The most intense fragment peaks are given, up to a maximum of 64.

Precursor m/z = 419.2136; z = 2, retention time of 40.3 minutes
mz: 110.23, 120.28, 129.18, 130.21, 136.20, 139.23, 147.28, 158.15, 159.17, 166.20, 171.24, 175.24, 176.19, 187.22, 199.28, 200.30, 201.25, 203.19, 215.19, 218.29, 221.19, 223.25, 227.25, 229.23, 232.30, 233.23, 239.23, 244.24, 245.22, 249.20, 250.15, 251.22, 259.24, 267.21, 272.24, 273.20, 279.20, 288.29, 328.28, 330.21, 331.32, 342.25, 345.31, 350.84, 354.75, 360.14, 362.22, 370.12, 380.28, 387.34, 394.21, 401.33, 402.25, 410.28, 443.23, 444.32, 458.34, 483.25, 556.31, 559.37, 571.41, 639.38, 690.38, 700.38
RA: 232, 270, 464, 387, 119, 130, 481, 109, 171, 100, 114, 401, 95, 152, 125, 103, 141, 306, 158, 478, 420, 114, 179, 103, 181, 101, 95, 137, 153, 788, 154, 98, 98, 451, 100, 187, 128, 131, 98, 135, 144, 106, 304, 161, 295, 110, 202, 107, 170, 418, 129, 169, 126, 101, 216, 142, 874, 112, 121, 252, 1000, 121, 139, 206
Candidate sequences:
1) M[+15.9949]MDLIAK | 0.65
2) MM[+15.9949]DLIAK | 0.30
Precursor neutral mass: 836.413 Da
Peak identities for the leading candidate:
  120.28 a(1)+
  129.18 y(1)-H2O+
  147.28 y(1)+
  201.25 y(2)-NH3+
  218.29 y(2)+
  279.20 b(2)+
  331.32 y(3)+
  394.21 b(3)+
  410.28 precursor-H2O++
  559.37 y(5)+
  690.38 y(6)+

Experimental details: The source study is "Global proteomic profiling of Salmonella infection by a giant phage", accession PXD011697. Taxon: Salmonella phage SPN3US. Sample details: material: cells; medium: M9CA medium with glucose. The proteins were cleaved with trypsin. Measurements were performed with Orbitrap Fusion Lumos as the instrument. Expect fragment mass errors of up to 0.5 m/z.